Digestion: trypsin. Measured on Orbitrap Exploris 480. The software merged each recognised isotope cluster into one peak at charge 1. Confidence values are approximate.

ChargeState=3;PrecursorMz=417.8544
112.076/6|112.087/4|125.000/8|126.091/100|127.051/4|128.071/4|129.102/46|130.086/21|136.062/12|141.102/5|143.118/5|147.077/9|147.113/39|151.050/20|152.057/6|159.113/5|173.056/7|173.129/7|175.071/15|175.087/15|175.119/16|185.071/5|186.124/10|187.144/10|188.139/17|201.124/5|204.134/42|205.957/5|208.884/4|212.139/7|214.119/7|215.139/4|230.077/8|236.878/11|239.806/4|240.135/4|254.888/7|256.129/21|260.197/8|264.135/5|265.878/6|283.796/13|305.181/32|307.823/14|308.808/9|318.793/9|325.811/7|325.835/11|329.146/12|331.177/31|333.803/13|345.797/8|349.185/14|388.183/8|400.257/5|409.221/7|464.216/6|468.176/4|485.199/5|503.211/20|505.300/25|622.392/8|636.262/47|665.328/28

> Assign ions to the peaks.
y1-H2O (129.102), y1-NH3 (130.086), a2 (147.077), y1 (147.113), b2 (175.071), b3-H2O (256.129), VND internal (329.146), y2-H2O (331.177), y2 (349.185), b4 (388.183), y3 (464.216), b5-H2O (485.199), b5 (503.211), y5 (636.262)

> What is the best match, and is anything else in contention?
SSVNDIGDDW(ox)K (probable)

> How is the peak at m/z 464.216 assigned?
m/z 464.216 is y3: the last 3 residues (DWK), charge 1+.